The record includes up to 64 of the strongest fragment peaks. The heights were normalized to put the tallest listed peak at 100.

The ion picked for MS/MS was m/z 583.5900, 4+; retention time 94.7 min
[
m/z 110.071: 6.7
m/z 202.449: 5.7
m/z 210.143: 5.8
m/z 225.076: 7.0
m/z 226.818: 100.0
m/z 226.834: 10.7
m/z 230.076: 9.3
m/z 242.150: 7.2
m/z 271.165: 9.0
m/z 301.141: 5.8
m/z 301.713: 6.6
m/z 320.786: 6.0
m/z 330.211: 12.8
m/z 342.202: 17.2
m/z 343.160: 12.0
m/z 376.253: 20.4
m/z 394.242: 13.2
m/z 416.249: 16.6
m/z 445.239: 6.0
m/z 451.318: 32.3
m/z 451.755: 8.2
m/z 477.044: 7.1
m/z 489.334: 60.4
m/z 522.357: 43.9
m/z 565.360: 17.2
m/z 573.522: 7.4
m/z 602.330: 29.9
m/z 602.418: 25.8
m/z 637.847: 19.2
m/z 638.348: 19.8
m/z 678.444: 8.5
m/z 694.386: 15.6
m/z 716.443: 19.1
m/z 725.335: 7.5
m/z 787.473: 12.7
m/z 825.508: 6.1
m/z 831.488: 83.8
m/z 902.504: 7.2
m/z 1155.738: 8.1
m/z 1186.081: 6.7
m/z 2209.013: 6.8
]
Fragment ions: 110.071: imm. H | 230.076: internal ND | 242.150: internal LAG | 330.211: y3++ | 342.202: internal DIL | 343.160: internal IND | 376.253: b1 | 394.242: y5++ | 451.318: y1 | 451.755: y6++ | 489.334: b2 | 522.357: y2 | 602.330: y9++ | 602.418: b3 | 637.847: y10++ | 638.348: y10++ M+1 | 694.386: y11++ | 716.443: y4 | 787.473: y5 | 831.488: b5 | 902.504: y6
Best candidate: (+304.21)-AIINDILAGMLDAGHAK(+304.21)
Confidence: confident, 99%
Also possible: n/a
Modified residues: a TMTpro tag on the N-terminus and a TMTpro tag on K17
Chemical formula: C91[13C]14H177N23[15N]4O29S
Calculated mass: 2330.3277 Da
Precursor error: +1.4 ppm
Cleavages seen: 13 of 16
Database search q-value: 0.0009
Observed mass: 2330.331 Da
Order taken from the database: N4-D5, G9-L11

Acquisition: Protein digestion was performed with trypsin. Data were collected on Orbitrap Fusion Lumos.